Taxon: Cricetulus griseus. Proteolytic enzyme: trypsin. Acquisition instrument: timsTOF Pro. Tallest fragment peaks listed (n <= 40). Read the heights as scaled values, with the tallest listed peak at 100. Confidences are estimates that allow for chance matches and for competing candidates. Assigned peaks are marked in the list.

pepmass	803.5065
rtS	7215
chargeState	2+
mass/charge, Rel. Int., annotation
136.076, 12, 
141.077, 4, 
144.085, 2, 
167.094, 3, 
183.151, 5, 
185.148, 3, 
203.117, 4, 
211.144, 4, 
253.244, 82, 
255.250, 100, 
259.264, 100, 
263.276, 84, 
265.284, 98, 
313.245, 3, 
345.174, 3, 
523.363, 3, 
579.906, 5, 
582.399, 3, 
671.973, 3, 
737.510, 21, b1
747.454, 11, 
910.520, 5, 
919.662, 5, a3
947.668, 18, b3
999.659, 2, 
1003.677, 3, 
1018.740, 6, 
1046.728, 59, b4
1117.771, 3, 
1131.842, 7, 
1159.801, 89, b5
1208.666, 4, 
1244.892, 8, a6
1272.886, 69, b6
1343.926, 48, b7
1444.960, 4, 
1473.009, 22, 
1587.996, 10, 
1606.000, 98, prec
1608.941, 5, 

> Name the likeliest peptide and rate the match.
[TMTpro]-K[TMTpro]PLVIIAED (high)

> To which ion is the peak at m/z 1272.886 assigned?
m/z 1272.886 corresponds to b6, i.e. the first 6 residues (KPLVII), charge 1+.

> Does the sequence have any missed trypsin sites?
None were missed.